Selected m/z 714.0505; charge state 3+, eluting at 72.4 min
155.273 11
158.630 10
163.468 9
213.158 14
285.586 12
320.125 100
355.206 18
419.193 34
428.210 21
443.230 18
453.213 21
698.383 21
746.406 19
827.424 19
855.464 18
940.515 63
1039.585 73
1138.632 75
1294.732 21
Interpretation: DGFVIGEGAGVVVLETLEHAK
Confidence: very likely, 90%
Calculated monoisotopic mass: 2139.1212 Da; Mass error: +4.0 ppm; Bonds covered: 9 of 20; Neutral mass: 2139.130 Da; Residues the ladder does not order: D1-F3, I5-A9, G10-V11, T16-E18, H19-K21
Ion assignments:
155.273 11 ?
158.630 10 ?
163.468 9 ?
213.158 14 int. VI
285.586 12 ?
320.125 100 b3
355.206 18 y3
419.193 34 b4
428.210 21 ?
443.230 18 ?
453.213 21 ?
698.383 21 y6
746.406 19 ?
827.424 19 y7
855.464 18 ?
940.515 63 y8
1039.585 73 y9
1138.632 75 y10
1294.732 21 y12

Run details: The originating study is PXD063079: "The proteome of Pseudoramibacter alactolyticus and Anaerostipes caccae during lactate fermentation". Species in the dataset: Anaerostipes caccae and Pseudoramibacter alactolyticus. Sample conditions: material: cells; time: mid-exponential phase. The proteins were cleaved with trypsin. Instrument = Q Exactive; fragmentation = HCD.